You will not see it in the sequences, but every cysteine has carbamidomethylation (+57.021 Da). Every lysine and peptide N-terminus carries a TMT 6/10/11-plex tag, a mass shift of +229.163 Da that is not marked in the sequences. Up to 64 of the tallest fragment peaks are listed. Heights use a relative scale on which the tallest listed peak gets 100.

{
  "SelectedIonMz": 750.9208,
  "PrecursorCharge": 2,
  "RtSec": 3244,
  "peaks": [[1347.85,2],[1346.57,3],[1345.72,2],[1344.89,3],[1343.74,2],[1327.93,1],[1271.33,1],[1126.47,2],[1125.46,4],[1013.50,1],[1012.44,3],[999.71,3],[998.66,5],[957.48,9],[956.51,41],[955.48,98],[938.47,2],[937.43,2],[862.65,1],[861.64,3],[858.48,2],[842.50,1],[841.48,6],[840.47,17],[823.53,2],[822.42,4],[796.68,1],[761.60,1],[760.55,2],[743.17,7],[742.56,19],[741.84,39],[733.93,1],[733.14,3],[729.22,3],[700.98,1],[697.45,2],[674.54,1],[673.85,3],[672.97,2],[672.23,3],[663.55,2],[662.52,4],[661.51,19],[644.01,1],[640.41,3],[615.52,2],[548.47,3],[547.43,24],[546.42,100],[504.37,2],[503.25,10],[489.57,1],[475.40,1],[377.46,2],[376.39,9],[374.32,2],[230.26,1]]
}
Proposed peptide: GSEHTVN[+0.9840]GIK
Probability: 99%
Mass error: -5.3 ppm | Intensity explained: 81% | Bond coverage: 7 of 9 | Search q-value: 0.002 | Species: Sparus aurata | Precursor neutral mass: 1499.827 Da | Order not shown by the fragments: G1-S2, T5-V6
Fragment ions:
* 374.32 = b2
* 376.39 = y1
* 377.46 = y1 M+1
* 503.25 = b3
* 504.37 = b3 M+1
* 546.42 = y3
* 547.43 = y3 M+1
* 640.41 = b4
* 661.51 = y4
* 662.52 = y4 M+1
* 741.84 = prec-H2O++
* 822.42 = b6-H2O
* 823.53 = b6-H2O M+1
* 840.47 = b6
* 841.48 = b6 M+1
* 861.64 = y6
* 862.65 = y6 M+1
* 937.43 = b7-H2O
* 955.48 = b7
* 956.51 = b7 M+1
* 998.66 = y7
* 999.71 = y7 M+1
* 1012.44 = b8
* 1013.50 = b8 M+1

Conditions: This one is from Sparus aurata. Enzymatic digestion was performed using trypsin. Acquired with CID fragmentation. The fragment scans are low resolution (about ±0.5 m/z).